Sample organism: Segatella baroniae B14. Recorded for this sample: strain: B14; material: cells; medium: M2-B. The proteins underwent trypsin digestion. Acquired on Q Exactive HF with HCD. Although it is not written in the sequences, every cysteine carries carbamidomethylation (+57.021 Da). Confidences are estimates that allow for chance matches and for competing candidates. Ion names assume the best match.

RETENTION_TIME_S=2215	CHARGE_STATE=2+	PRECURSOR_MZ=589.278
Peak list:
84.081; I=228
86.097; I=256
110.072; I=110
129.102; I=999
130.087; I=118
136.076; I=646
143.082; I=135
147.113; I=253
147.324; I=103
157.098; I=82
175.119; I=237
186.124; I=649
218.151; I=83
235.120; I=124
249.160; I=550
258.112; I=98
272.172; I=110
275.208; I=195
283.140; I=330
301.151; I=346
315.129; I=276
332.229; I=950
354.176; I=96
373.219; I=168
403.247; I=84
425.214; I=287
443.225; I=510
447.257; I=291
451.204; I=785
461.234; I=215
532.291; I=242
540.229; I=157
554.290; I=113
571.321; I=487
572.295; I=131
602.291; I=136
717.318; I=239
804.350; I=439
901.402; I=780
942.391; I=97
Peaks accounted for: 175.119 (y1) | 272.172 (y2) | 373.219 (y3) | 602.291 (y5) | 717.318 (y6) | 804.350 (y7) | 901.402 (y8) | 451.204 (y8 2+) | 461.234 (b4) | 443.225 (b4-H2O) | 249.160 (a2) | 86.097 (Imm-L/I) | 136.076 (Imm-Y)
Match: YLPSDNDTPR (confident, 99%)
Theoretical neutral mass: 1176.5411 Da
Protein match: Concanavalin A-like lectin/glucanases superfamily protein (PBR_0226, D8E0A6)
Location: 1580-1589
Species: Segatella baroniae
Observed mass: 1176.541 Da